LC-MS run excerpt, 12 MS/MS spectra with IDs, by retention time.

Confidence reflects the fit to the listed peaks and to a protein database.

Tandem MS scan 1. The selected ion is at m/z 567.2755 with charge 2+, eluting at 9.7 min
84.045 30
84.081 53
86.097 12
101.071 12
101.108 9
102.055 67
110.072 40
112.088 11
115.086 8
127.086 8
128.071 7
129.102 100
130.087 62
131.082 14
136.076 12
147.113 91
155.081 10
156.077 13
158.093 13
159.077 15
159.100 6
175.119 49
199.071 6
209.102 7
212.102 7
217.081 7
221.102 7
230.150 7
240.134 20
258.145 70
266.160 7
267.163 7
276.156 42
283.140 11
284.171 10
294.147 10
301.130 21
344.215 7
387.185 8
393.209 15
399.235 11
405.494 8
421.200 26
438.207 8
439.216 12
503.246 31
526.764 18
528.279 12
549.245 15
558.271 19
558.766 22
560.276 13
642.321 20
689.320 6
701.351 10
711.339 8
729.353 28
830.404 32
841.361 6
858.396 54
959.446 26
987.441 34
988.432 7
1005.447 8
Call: RLEENSEEK [very strong]
Cleavages seen: 6 of 8 | Species: Caenorhabditis elegans
Fragment assignments:
84.045 30 immonium E-H2O
84.081 53 immonium K-NH3
86.097 12 immonium L/I
101.071 12 unassigned
101.108 9 immonium K
102.055 67 immonium E
110.072 40 unassigned
112.088 11 immonium R-NH3
115.086 8 unassigned
127.086 8 unassigned
128.071 7 unassigned
129.102 100 y1-H2O+
130.087 62 y1-NH3+
131.082 14 unassigned
136.076 12 unassigned
147.113 91 y1+
155.081 10 unassigned
156.077 13 unassigned
158.093 13 unassigned
159.077 15 unassigned
159.100 6 unassigned
175.119 49 unassigned
199.071 6 unassigned
209.102 7 unassigned
212.102 7 unassigned
217.081 7 unassigned
221.102 7 unassigned
230.150 7 unassigned
240.134 20 unassigned
258.145 70 y2-H2O+
266.160 7 unassigned
267.163 7 unassigned
276.156 42 y2+
283.140 11 unassigned
284.171 10 unassigned
294.147 10 unassigned
301.130 21 unassigned
344.215 7 unassigned
387.185 8 y3-H2O+
393.209 15 unassigned
399.235 11 b3+
405.494 8 unassigned
421.200 26 unassigned
438.207 8 unassigned
439.216 12 unassigned
503.246 31 unassigned
526.764 18 unassigned
528.279 12 b4+
549.245 15 unassigned
558.271 19 parent-H2O++
558.766 22 parent-NH3++
560.276 13 unassigned
642.321 20 b5+
689.320 6 unassigned
701.351 10 unassigned
711.339 8 b6-H2O+
729.353 28 b6+
830.404 32 a7+
841.361 6 unassigned
858.396 54 b7+
959.446 26 a8+
987.441 34 b8+
988.432 7 unassigned
1005.447 8 unassigned

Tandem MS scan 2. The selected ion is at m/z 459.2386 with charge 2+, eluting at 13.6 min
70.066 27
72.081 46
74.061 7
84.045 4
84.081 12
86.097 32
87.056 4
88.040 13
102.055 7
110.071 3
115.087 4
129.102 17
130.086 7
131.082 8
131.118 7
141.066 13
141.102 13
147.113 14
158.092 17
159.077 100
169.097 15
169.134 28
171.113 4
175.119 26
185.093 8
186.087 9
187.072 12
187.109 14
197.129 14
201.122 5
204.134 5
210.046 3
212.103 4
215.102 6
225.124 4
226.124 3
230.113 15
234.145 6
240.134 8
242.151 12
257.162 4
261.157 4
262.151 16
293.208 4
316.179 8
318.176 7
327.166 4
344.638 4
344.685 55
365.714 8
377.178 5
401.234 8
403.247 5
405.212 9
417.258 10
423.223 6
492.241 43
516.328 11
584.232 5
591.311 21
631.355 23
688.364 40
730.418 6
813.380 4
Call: TGAPVSSGGGK [very strong]
Cleavages seen: 9 of 10 | Species: Caenorhabditis elegans
Fragment assignments:
70.066 27 immonium P
72.081 46 immonium V
74.061 7 a1+
84.045 4 unassigned
84.081 12 immonium K-NH3
86.097 32 unassigned
87.056 4 unassigned
88.040 13 unassigned
102.055 7 unassigned
110.071 3 unassigned
115.087 4 unassigned
129.102 17 y1-H2O+
130.086 7 y1-NH3+
131.082 8 a2+
131.118 7 unassigned
141.066 13 b2-H2O+
141.102 13 internal AP-CO
147.113 14 y1+
158.092 17 unassigned
159.077 100 b2+
169.097 15 internal AP
169.134 28 internal PV-CO
171.113 4 unassigned
175.119 26 unassigned
185.093 8 unassigned
186.087 9 unassigned
187.072 12 unassigned
187.109 14 y2-NH3+
197.129 14 internal PV
201.122 5 unassigned
204.134 5 y2+
210.046 3 unassigned
212.103 4 b3-H2O+
215.102 6 unassigned
225.124 4 unassigned
226.124 3 unassigned
230.113 15 b3+
234.145 6 unassigned
240.134 8 unassigned
242.151 12 unassigned
257.162 4 unassigned
261.157 4 y3+
262.151 16 unassigned
293.208 4 unassigned
316.179 8 unassigned
318.176 7 y4+
327.166 4 b4+
344.638 4 unassigned
344.685 55 y8++
365.714 8 unassigned
377.178 5 unassigned
401.234 8 unassigned
403.247 5 unassigned
405.212 9 y5+
417.258 10 unassigned
423.223 6 unassigned
492.241 43 y6+
516.328 11 unassigned
584.232 5 unassigned
591.311 21 y7+
631.355 23 unassigned
688.364 40 y8+
730.418 6 unassigned
813.380 4 unassigned

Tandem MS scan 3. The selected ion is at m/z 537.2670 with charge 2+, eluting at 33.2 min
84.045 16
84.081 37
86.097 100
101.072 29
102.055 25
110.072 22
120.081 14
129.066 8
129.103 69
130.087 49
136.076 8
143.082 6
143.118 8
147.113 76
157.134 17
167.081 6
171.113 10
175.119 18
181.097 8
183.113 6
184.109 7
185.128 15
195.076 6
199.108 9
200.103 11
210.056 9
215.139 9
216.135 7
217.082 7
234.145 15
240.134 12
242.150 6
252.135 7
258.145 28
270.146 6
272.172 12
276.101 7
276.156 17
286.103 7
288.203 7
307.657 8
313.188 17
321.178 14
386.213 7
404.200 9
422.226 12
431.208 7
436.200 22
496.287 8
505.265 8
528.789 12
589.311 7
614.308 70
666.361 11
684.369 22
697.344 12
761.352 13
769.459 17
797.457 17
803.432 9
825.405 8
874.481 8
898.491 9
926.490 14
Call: IAQM(ox)PMNPR [very strong]
Cleavages seen: 6 of 8 | Species: Caenorhabditis elegans
Fragment assignments:
84.045 16 immonium Q-NH3
84.081 37 unassigned
86.097 100 immonium L/I
101.072 29 immonium Q
102.055 25 unassigned
110.072 22 unassigned
120.081 14 unassigned
129.066 8 unassigned
129.103 69 unassigned
130.087 49 unassigned
136.076 8 unassigned
143.082 6 unassigned
143.118 8 unassigned
147.113 76 unassigned
157.134 17 a2+
167.081 6 unassigned
171.113 10 unassigned
175.119 18 y1+
181.097 8 unassigned
183.113 6 unassigned
184.109 7 unassigned
185.128 15 b2+
195.076 6 unassigned
199.108 9 unassigned
200.103 11 unassigned
210.056 9 unassigned
215.139 9 unassigned
216.135 7 unassigned
217.082 7 unassigned
234.145 15 unassigned
240.134 12 unassigned
242.150 6 unassigned
252.135 7 unassigned
258.145 28 unassigned
270.146 6 unassigned
272.172 12 y2+
276.101 7 unassigned
276.156 17 unassigned
286.103 7 unassigned
288.203 7 unassigned
307.657 8 y5++
313.188 17 b3+
321.178 14 unassigned
386.213 7 y3+
404.200 9 unassigned
422.226 12 unassigned
431.208 7 unassigned
436.200 22 unassigned
496.287 8 unassigned
505.265 8 parent-CH4SO++
528.789 12 unassigned
589.311 7 unassigned
614.308 70 y5+
666.361 11 unassigned
684.369 22 unassigned
697.344 12 y6-CH4SO+
761.352 13 y6+
769.459 17 unassigned
797.457 17 unassigned
803.432 9 unassigned
825.405 8 y7-CH4SO+
874.481 8 unassigned
898.491 9 unassigned
926.490 14 unassigned
Probable co-eluting peptide: RIPESTLEK (2+, m/z 536.80): 147.11 (y1+) | 276.16 (y2+) | 496.29 (b4+) | 684.37 (b6+) | 797.46 (b7+) | 926.49 (b8+)

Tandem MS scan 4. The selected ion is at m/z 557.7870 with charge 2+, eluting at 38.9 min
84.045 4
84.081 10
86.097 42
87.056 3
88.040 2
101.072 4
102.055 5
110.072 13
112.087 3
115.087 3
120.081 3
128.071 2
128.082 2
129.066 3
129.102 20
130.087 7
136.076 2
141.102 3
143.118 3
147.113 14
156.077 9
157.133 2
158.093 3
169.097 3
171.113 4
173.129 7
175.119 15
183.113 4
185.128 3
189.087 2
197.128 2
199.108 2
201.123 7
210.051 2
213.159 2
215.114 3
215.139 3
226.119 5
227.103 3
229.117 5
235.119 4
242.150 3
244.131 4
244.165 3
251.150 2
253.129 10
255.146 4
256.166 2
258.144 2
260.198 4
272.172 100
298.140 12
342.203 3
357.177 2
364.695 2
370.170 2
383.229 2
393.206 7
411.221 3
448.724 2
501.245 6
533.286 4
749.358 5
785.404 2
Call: ISEGPQHLPH [very strong]
Cleavages seen: 7 of 9 | Species: Caenorhabditis elegans
Fragment assignments:
84.045 4 immonium E-H2O
84.081 10 unassigned
86.097 42 immonium L/I
87.056 3 unassigned
88.040 2 unassigned
101.072 4 immonium Q
102.055 5 immonium E
110.072 13 immonium H
112.087 3 unassigned
115.087 3 unassigned
120.081 3 unassigned
128.071 2 unassigned
128.082 2 unassigned
129.066 3 unassigned
129.102 20 unassigned
130.087 7 unassigned
136.076 2 unassigned
141.102 3 unassigned
143.118 3 unassigned
147.113 14 unassigned
156.077 9 y1+
157.133 2 unassigned
158.093 3 unassigned
169.097 3 unassigned
171.113 4 unassigned
173.129 7 a2+
175.119 15 unassigned
183.113 4 b2-H2O+
185.128 3 unassigned
189.087 2 unassigned
197.128 2 unassigned
199.108 2 unassigned
201.123 7 b2+
210.051 2 unassigned
213.159 2 unassigned
215.114 3 unassigned
215.139 3 unassigned
226.119 5 unassigned
227.103 3 unassigned
229.117 5 unassigned
235.119 4 y2-H2O+
242.150 3 unassigned
244.131 4 unassigned
244.165 3 unassigned
251.150 2 unassigned
253.129 10 y2+
255.146 4 unassigned
256.166 2 unassigned
258.144 2 unassigned
260.198 4 unassigned
272.172 100 unassigned
298.140 12 unassigned
342.203 3 unassigned
357.177 2 unassigned
364.695 2 y6++
370.170 2 unassigned
383.229 2 unassigned
393.206 7 y7++
411.221 3 unassigned
448.724 2 y8-H2O++
501.245 6 y9++
533.286 4 unassigned
749.358 5 b7+
785.404 2 y7+

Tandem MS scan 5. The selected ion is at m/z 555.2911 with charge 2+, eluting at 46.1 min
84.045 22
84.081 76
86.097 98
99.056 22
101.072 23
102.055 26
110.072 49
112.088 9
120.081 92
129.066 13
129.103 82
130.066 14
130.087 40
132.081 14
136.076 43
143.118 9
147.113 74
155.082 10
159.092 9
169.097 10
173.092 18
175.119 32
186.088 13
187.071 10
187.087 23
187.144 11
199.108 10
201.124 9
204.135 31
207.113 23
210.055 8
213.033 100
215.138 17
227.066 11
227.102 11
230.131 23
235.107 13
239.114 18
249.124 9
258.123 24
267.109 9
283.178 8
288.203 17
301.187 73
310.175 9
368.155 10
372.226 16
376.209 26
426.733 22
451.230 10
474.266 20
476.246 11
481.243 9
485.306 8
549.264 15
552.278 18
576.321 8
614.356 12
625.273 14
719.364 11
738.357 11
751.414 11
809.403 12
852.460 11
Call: AWTHELAPGK [very strong]
Cleavages seen: 8 of 9 | Species: Caenorhabditis elegans
Fragment assignments:
84.045 22 immonium E-H2O
84.081 76 immonium K-NH3
86.097 98 immonium L/I
99.056 22 unassigned
101.072 23 unassigned
102.055 26 immonium E
110.072 49 immonium H
112.088 9 unassigned
120.081 92 unassigned
129.066 13 unassigned
129.103 82 y1-H2O+
130.066 14 unassigned
130.087 40 y1-NH3+
132.081 14 unassigned
136.076 43 unassigned
143.118 9 unassigned
147.113 74 y1+
155.082 10 unassigned
159.092 9 immonium W
169.097 10 unassigned
173.092 18 unassigned
175.119 32 unassigned
186.088 13 unassigned
187.071 10 unassigned
187.087 23 unassigned
187.144 11 unassigned
199.108 10 unassigned
201.124 9 unassigned
204.135 31 y2+
207.113 23 unassigned
210.055 8 unassigned
213.033 100 unassigned
215.138 17 unassigned
227.066 11 unassigned
227.102 11 unassigned
230.131 23 a2+
235.107 13 unassigned
239.114 18 unassigned
249.124 9 unassigned
258.123 24 b2+
267.109 9 unassigned
283.178 8 y3-H2O+
288.203 17 unassigned
301.187 73 y3+
310.175 9 unassigned
368.155 10 internal THE
372.226 16 y4+
376.209 26 y7++
426.733 22 y8++
451.230 10 internal HELA
474.266 20 unassigned
476.246 11 unassigned
481.243 9 internal THEL
485.306 8 y5+
549.264 15 unassigned
552.278 18 unassigned
576.321 8 unassigned
614.356 12 y6+
625.273 14 b5+
719.364 11 unassigned
738.357 11 b6+
751.414 11 y7+
809.403 12 b7+
852.460 11 y8+

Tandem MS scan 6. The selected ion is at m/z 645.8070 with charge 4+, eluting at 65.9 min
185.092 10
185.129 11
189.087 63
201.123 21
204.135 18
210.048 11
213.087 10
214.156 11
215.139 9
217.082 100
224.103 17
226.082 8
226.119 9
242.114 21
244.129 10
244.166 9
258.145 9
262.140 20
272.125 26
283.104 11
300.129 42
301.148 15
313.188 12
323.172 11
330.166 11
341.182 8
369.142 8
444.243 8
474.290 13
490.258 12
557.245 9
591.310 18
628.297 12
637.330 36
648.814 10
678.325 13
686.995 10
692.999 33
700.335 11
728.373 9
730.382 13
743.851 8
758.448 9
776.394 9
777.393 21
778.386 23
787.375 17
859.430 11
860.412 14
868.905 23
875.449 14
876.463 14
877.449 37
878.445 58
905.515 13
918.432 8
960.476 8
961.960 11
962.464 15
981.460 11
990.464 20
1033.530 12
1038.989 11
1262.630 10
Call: SELSSPGSVYSSHTQASFHTGGTQK [very strong]
Cleavages seen: 16 of 24 | Species: Caenorhabditis elegans
Fragment assignments:
185.092 10 unassigned
185.129 11 unassigned
189.087 63 a2+
201.123 21 unassigned
204.135 18 unassigned
210.048 11 unassigned
213.087 10 unassigned
214.156 11 unassigned
215.139 9 unassigned
217.082 100 b2+
224.103 17 internal SPG-H2O
226.082 8 unassigned
226.119 9 internal GSV-H2O
242.114 21 internal SPG
244.129 10 internal GSV
244.166 9 unassigned
258.145 9 y2-NH3+
262.140 20 unassigned
272.125 26 internal SSP
283.104 11 unassigned
300.129 42 unassigned
301.148 15 internal TQA
313.188 12 unassigned
323.172 11 unassigned
330.166 11 b3+
341.182 8 internal PGSV
369.142 8 unassigned
444.243 8 unassigned
474.290 13 unassigned
490.258 12 y5+
557.245 9 unassigned
591.310 18 y6+
628.297 12 unassigned
637.330 36 unassigned
648.814 10 unassigned
678.325 13 unassigned
686.995 10 unassigned
692.999 33 y20+++
700.335 11 y13++
728.373 9 y7+
730.382 13 unassigned
743.851 8 y14++
758.448 9 unassigned
776.394 9 unassigned
777.393 21 unassigned
778.386 23 unassigned
787.375 17 y15++
859.430 11 unassigned
860.412 14 unassigned
868.905 23 y16++
875.449 14 y8+
876.463 14 unassigned
877.449 37 unassigned
878.445 58 unassigned
905.515 13 unassigned
918.432 8 y17++
960.476 8 unassigned
961.960 11 y18++
962.464 15 y9+
981.460 11 y19-H2O++
990.464 20 y19++
1033.530 12 unassigned
1038.989 11 y20++
1262.630 10 y12+

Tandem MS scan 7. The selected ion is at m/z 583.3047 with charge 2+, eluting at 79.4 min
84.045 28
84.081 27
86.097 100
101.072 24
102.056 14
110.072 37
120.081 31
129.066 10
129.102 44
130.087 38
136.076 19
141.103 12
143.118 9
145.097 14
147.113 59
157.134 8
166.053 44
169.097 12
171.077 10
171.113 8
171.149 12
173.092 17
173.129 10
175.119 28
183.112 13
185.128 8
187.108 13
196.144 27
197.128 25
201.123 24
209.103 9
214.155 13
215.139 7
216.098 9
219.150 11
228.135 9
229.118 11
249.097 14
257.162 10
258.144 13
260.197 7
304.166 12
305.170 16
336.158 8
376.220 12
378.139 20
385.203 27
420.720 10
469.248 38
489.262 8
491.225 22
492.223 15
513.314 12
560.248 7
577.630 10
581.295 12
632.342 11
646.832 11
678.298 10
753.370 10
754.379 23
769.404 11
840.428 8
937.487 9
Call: LDPAHADWIK [very strong]
Cleavages seen: 6 of 9 | Species: Caenorhabditis elegans
Fragment assignments:
84.045 28 unassigned
84.081 27 immonium K-NH3
86.097 100 immonium L/I
101.072 24 unassigned
102.056 14 unassigned
110.072 37 immonium H
120.081 31 unassigned
129.066 10 unassigned
129.102 44 y1-H2O+
130.087 38 y1-NH3+
136.076 19 unassigned
141.103 12 unassigned
143.118 9 unassigned
145.097 14 unassigned
147.113 59 y1+
157.134 8 unassigned
166.053 44 unassigned
169.097 12 unassigned
171.077 10 unassigned
171.113 8 unassigned
171.149 12 unassigned
173.092 17 unassigned
173.129 10 unassigned
175.119 28 unassigned
183.112 13 unassigned
185.128 8 unassigned
187.108 13 unassigned
196.144 27 unassigned
197.128 25 unassigned
201.123 24 a2+
209.103 9 unassigned
214.155 13 unassigned
215.139 7 unassigned
216.098 9 unassigned
219.150 11 unassigned
228.135 9 unassigned
229.118 11 b2+
249.097 14 unassigned
257.162 10 unassigned
258.144 13 unassigned
260.197 7 y2+
304.166 12 unassigned
305.170 16 unassigned
336.158 8 unassigned
376.220 12 unassigned
378.139 20 unassigned
385.203 27 y6++
420.720 10 y7++
469.248 38 y8++
489.262 8 unassigned
491.225 22 unassigned
492.223 15 internal PAHAD
513.314 12 unassigned
560.248 7 unassigned
577.630 10 unassigned
581.295 12 unassigned
632.342 11 y5+
646.832 11 unassigned
678.298 10 internal PAHADW
753.370 10 unassigned
754.379 23 unassigned
769.404 11 y6+
840.428 8 y7+
937.487 9 y8+

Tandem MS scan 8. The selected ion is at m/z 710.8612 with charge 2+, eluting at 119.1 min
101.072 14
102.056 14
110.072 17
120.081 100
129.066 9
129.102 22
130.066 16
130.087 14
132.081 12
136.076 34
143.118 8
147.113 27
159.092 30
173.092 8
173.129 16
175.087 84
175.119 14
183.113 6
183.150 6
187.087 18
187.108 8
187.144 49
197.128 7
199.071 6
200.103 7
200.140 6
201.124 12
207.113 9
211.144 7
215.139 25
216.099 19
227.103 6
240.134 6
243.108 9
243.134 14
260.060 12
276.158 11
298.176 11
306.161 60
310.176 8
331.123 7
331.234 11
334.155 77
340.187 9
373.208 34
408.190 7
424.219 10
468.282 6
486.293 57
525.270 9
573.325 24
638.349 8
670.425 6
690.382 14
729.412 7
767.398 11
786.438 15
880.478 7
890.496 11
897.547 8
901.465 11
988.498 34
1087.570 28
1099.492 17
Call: FWVSDGGVSPLEK [very strong]
Cleavages seen: 9 of 12 | Species: Caenorhabditis elegans
Fragment assignments:
101.072 14 unassigned
102.056 14 immonium E
110.072 17 unassigned
120.081 100 immonium F
129.066 9 unassigned
129.102 22 y1-H2O+
130.066 16 unassigned
130.087 14 y1-NH3+
132.081 12 unassigned
136.076 34 unassigned
143.118 8 unassigned
147.113 27 y1+
159.092 30 immonium W
173.092 8 unassigned
173.129 16 unassigned
175.087 84 unassigned
175.119 14 unassigned
183.113 6 unassigned
183.150 6 internal PL-CO
187.087 18 unassigned
187.108 8 internal VS
187.144 49 unassigned
197.128 7 unassigned
199.071 6 unassigned
200.103 7 unassigned
200.140 6 unassigned
201.124 12 unassigned
207.113 9 unassigned
211.144 7 internal PL
215.139 25 internal LE-CO
216.099 19 unassigned
227.103 6 unassigned
240.134 6 unassigned
243.108 9 unassigned
243.134 14 internal LE
260.060 12 unassigned
276.158 11 y2+
298.176 11 internal SPL
306.161 60 a2+
310.176 8 unassigned
331.123 7 unassigned
331.234 11 unassigned
334.155 77 b2+
340.187 9 internal PLE
373.208 34 unassigned
408.190 7 unassigned
424.219 10 unassigned
468.282 6 y4-H2O+
486.293 57 y4+
525.270 9 unassigned
573.325 24 y5+
638.349 8 unassigned
670.425 6 unassigned
690.382 14 unassigned
729.412 7 y7+
767.398 11 unassigned
786.438 15 y8+
880.478 7 unassigned
890.496 11 unassigned
897.547 8 unassigned
901.465 11 y9+
988.498 34 y10+
1087.570 28 y11+
1099.492 17 unassigned

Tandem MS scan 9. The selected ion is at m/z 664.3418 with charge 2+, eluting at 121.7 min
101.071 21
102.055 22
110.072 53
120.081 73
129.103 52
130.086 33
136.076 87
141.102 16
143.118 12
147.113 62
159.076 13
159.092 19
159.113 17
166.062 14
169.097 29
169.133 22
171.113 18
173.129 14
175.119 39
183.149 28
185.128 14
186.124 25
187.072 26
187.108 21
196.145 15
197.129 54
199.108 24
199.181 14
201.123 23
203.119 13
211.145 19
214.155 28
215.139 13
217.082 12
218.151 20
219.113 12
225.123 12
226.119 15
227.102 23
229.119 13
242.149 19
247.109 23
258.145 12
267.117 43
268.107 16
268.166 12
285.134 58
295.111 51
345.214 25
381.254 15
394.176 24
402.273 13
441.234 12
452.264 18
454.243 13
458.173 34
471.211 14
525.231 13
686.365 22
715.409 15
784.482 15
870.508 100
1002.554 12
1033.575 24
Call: M(ox)FYPAVVLSER [strong]
Cleavages seen: 3 of 10 | Species: Caenorhabditis elegans
Fragment assignments:
101.071 21 unassigned
102.055 22 immonium E
110.072 53 unassigned
120.081 73 immonium F
129.103 52 unassigned
130.086 33 unassigned
136.076 87 immonium Y
141.102 16 unassigned
143.118 12 unassigned
147.113 62 unassigned
159.076 13 unassigned
159.092 19 unassigned
159.113 17 unassigned
166.062 14 unassigned
169.097 29 unassigned
169.133 22 unassigned
171.113 18 unassigned
173.129 14 unassigned
175.119 39 y1+
183.149 28 unassigned
185.128 14 unassigned
186.124 25 unassigned
187.072 26 unassigned
187.108 21 unassigned
196.145 15 unassigned
197.129 54 unassigned
199.108 24 unassigned
199.181 14 unassigned
201.123 23 unassigned
203.119 13 unassigned
211.145 19 unassigned
214.155 28 unassigned
215.139 13 unassigned
217.082 12 unassigned
218.151 20 unassigned
219.113 12 unassigned
225.123 12 unassigned
226.119 15 unassigned
227.102 23 unassigned
229.119 13 unassigned
242.149 19 unassigned
247.109 23 unassigned
258.145 12 unassigned
267.117 43 a2+
268.107 16 unassigned
268.166 12 internal PAV
285.134 58 unassigned
295.111 51 b2+
345.214 25 unassigned
381.254 15 unassigned
394.176 24 b3-CH4SO+
402.273 13 unassigned
441.234 12 unassigned
452.264 18 unassigned
454.243 13 unassigned
458.173 34 b3+
471.211 14 unassigned
525.231 13 unassigned
686.365 22 unassigned
715.409 15 unassigned
784.482 15 unassigned
870.508 100 y8+
1002.554 12 unassigned
1033.575 24 y9+

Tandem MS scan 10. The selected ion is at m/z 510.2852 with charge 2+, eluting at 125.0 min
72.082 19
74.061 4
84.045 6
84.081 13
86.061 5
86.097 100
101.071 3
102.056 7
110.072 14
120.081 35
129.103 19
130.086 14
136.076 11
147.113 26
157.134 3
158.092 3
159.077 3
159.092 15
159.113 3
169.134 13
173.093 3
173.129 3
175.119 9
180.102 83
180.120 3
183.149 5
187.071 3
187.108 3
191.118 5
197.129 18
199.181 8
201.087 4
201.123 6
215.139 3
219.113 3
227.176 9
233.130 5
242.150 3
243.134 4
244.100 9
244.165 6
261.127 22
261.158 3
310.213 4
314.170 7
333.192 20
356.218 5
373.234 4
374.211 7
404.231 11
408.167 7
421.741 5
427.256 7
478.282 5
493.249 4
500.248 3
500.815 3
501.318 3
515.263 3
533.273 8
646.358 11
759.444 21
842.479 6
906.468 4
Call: LM(ox)LLEAWK [very strong]
Cleavages seen: 7 of 7 | Species: Caenorhabditis elegans
Fragment assignments:
72.082 19 unassigned
74.061 4 unassigned
84.045 6 immonium E-H2O
84.081 13 immonium K-NH3
86.061 5 unassigned
86.097 100 immonium L/I
101.071 3 unassigned
102.056 7 immonium E
110.072 14 unassigned
120.081 35 unassigned
129.103 19 y1-H2O+
130.086 14 y1-NH3+
136.076 11 unassigned
147.113 26 y1+
157.134 3 unassigned
158.092 3 unassigned
159.077 3 unassigned
159.092 15 immonium W
159.113 3 unassigned
169.134 13 unassigned
173.093 3 unassigned
173.129 3 unassigned
175.119 9 unassigned
180.102 83 unassigned
180.120 3 unassigned
183.149 5 unassigned
187.071 3 unassigned
187.108 3 unassigned
191.118 5 unassigned
197.129 18 b2-CH4SO+
199.181 8 unassigned
201.087 4 unassigned
201.123 6 unassigned
215.139 3 unassigned
219.113 3 unassigned
227.176 9 unassigned
233.130 5 a2+
242.150 3 unassigned
243.134 4 unassigned
244.100 9 unassigned
244.165 6 unassigned
261.127 22 b2+
261.158 3 unassigned
310.213 4 b3-CH4SO+
314.170 7 internal LEA
333.192 20 y2+
356.218 5 internal LLE
373.234 4 unassigned
374.211 7 b3+
404.231 11 y3+
408.167 7 unassigned
421.741 5 unassigned
427.256 7 internal LLEA
478.282 5 parent-CH4SO++
493.249 4 unassigned
500.248 3 internal LEAW
500.815 3 unassigned
501.318 3 unassigned
515.263 3 y4-H2O+
533.273 8 y4+
646.358 11 y5+
759.444 21 y6+
842.479 6 y7-CH4SO+
906.468 4 y7+

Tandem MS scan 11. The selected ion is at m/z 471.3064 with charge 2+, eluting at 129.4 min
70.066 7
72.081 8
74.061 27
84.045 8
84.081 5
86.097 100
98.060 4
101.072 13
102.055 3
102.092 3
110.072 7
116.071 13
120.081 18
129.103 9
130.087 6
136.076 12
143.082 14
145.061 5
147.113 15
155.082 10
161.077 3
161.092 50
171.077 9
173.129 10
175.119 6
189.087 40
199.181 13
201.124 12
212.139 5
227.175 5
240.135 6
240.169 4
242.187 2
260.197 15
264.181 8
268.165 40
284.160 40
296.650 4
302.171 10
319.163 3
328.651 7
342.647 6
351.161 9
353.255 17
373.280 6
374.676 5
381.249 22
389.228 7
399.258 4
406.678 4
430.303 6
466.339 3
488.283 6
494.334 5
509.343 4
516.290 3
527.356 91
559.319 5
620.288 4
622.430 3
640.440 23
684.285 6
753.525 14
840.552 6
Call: TSLLPGLLK [very strong]
Cleavages seen: 8 of 8 | Species: Caenorhabditis elegans
Fragment assignments:
70.066 7 immonium P
72.081 8 unassigned
74.061 27 a1+
84.045 8 unassigned
84.081 5 immonium K-NH3
86.097 100 immonium L/I
98.060 4 unassigned
101.072 13 unassigned
102.055 3 unassigned
102.092 3 unassigned
110.072 7 unassigned
116.071 13 unassigned
120.081 18 unassigned
129.103 9 y1-H2O+
130.087 6 y1-NH3+
136.076 12 unassigned
143.082 14 unassigned
145.061 5 unassigned
147.113 15 y1+
155.082 10 internal PG
161.077 3 unassigned
161.092 50 a2+
171.077 9 b2-H2O+
173.129 10 internal SL-CO
175.119 6 unassigned
189.087 40 b2+
199.181 13 internal LL-CO
201.124 12 internal SL
212.139 5 unassigned
227.175 5 internal LL
240.135 6 unassigned
240.169 4 unassigned
242.187 2 y2-H2O+
260.197 15 y2+
264.181 8 y5++
268.165 40 internal LPG
284.160 40 b3-H2O+
296.650 4 unassigned
302.171 10 b3+
319.163 3 unassigned
328.651 7 unassigned
342.647 6 unassigned
351.161 9 unassigned
353.255 17 unassigned
373.280 6 y3+
374.676 5 unassigned
381.249 22 internal LLPG
389.228 7 unassigned
399.258 4 unassigned
406.678 4 unassigned
430.303 6 y4+
466.339 3 unassigned
488.283 6 unassigned
494.334 5 unassigned
509.343 4 unassigned
516.290 3 unassigned
527.356 91 y5+
559.319 5 unassigned
620.288 4 unassigned
622.430 3 unassigned
640.440 23 y6+
684.285 6 unassigned
753.525 14 y7+
840.552 6 y8+

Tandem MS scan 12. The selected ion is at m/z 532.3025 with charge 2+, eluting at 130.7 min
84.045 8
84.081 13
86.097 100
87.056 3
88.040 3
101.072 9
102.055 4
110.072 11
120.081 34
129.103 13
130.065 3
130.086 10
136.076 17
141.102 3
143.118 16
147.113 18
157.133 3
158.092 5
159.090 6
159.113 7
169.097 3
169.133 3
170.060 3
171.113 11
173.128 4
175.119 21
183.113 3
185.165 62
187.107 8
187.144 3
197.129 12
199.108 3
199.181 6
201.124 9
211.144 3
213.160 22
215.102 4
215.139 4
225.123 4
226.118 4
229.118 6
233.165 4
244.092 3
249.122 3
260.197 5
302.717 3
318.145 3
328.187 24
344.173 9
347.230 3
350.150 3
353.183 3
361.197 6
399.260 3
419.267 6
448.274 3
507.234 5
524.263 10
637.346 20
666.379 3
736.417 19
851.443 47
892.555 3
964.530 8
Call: VLDVIYWR [very strong]
Cleavages seen: 7 of 7 | Species: Caenorhabditis elegans
Fragment assignments:
84.045 8 unassigned
84.081 13 unassigned
86.097 100 immonium L/I
87.056 3 unassigned
88.040 3 immonium D
101.072 9 unassigned
102.055 4 unassigned
110.072 11 unassigned
120.081 34 unassigned
129.103 13 unassigned
130.065 3 unassigned
130.086 10 unassigned
136.076 17 immonium Y
141.102 3 unassigned
143.118 16 unassigned
147.113 18 unassigned
157.133 3 unassigned
158.092 5 y1-NH3+
159.090 6 immonium W
159.113 7 unassigned
169.097 3 unassigned
169.133 3 unassigned
170.060 3 unassigned
171.113 11 unassigned
173.128 4 unassigned
175.119 21 y1+
183.113 3 unassigned
185.165 62 a2+
187.107 8 internal DV-CO
187.144 3 unassigned
197.129 12 unassigned
199.108 3 unassigned
199.181 6 unassigned
201.124 9 internal LD-CO
211.144 3 unassigned
213.160 22 b2+
215.102 4 internal DV
215.139 4 unassigned
225.123 4 unassigned
226.118 4 unassigned
229.118 6 internal LD
233.165 4 unassigned
244.092 3 unassigned
249.122 3 unassigned
260.197 5 unassigned
302.717 3 unassigned
318.145 3 unassigned
328.187 24 b3+
344.173 9 y2-NH3+
347.230 3 unassigned
350.150 3 internal YW
353.183 3 unassigned
361.197 6 y2+
399.260 3 unassigned
419.267 6 unassigned
448.274 3 unassigned
507.234 5 y3-NH3+
524.263 10 y3+
637.346 20 y4+
666.379 3 unassigned
736.417 19 y5+
851.443 47 y6+
892.555 3 unassigned
964.530 8 y7+

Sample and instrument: The study covers Caenorhabditis elegans and Homo sapiens. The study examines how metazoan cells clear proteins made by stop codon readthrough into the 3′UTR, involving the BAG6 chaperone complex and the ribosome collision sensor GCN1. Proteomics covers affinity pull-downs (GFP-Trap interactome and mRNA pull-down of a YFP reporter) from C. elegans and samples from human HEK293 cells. The proteins were cleaved with trypsin. MS2 spectra: HCD, acquired on Q Exactive HF.